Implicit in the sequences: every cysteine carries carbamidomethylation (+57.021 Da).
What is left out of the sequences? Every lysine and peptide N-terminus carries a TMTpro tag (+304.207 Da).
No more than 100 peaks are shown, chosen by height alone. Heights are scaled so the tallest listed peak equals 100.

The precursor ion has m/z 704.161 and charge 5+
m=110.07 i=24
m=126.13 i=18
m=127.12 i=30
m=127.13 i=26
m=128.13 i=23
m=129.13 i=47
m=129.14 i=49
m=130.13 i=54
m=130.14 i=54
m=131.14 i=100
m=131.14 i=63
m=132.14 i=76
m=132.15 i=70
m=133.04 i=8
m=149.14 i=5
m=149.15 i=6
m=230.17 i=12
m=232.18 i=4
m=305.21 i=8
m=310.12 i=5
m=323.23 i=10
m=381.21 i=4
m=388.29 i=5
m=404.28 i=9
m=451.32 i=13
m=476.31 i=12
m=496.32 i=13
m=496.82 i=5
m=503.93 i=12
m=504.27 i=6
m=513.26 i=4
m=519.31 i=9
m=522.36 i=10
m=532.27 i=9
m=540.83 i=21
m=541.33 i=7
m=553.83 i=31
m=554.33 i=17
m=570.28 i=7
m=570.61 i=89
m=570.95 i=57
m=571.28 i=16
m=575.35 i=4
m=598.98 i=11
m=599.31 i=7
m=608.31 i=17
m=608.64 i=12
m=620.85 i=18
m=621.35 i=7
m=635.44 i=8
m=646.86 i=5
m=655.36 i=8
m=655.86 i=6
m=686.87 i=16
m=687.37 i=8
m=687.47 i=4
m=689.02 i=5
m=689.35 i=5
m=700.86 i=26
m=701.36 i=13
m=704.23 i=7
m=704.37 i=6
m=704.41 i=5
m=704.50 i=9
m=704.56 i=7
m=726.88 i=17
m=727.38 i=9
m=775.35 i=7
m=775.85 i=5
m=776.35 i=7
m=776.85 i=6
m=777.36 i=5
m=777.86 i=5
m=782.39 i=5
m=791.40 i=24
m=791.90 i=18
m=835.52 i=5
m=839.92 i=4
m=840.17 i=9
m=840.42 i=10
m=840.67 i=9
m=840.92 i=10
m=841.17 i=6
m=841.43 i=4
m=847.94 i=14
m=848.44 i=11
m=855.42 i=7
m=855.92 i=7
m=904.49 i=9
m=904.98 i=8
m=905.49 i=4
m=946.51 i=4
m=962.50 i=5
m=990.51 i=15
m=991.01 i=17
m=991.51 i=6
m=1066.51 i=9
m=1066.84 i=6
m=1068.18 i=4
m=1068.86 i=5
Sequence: VN(deam)KECCHGDLLECADDRAELAK
P(correct): 99%
Molecular formula: C128[13C]21H245N35[15N]6O49S3; Monoisotopic mass: 3515.7629 Da; Bonds covered: 19 of 21; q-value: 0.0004; Stretches of unproven order: A14-D15, A18-E19
Peak assignments:
451.32,y1
522.36,y2
635.44,y3
835.52,y5
496.32,y6 2+
553.83,y7 2+
646.86,y9 2+
726.88,y10 2+
791.40,y11 2+
847.94,y12 2+
904.49,y13 2+
990.51,y15 2+
404.28,b1
519.31,b2
476.31,b3 2+
540.83,b4 2+
620.85,b5 2+
700.86,b6 2+
513.26,b7 3+
532.27,b8 3+
855.42,b9 2+
570.61,b9 3+
608.31,b10 3+
689.02,b12 3+
782.39,y11-H2O 2+
310.12,int. HGD
110.07,Imm-H
133.04,Imm-C(cam)
305.21,intact tag
126.13,reporter
127.12,reporter
127.13,reporter
128.13,reporter
129.13,reporter
129.14,reporter
130.13,reporter
130.14,reporter
131.14,reporter
131.14,reporter
132.14,reporter
132.15,reporter
496.82,y6 2+ 13C
541.33,b4 2+ 13C
554.33,y7 2+ 13C
570.95,b9 3+ 13C
571.28,b9 3+ 13C2
608.64,b10 3+ 13C
621.35,b5 2+ 13C
689.35,b12 3+ 13C
701.36,b6 2+ 13C
727.38,y10 2+ 13C
791.90,y11 2+ 13C
848.44,y12 2+ 13C
855.92,b9 2+ 13C
904.98,y13 2+ 13C
905.49,y13 2+ 13C2
991.01,y15 2+ 13C
991.51,y15 2+ 13C2

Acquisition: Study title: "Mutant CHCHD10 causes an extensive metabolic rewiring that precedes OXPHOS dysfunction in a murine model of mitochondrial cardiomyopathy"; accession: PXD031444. Taxonomy: Mus musculus. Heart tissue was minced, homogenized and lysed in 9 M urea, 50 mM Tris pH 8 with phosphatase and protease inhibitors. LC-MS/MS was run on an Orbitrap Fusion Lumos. Experimental condition: material: heart. The proteins were cleaved with trypsin. Instrument = Orbitrap Fusion Lumos; fragmentation = HCD.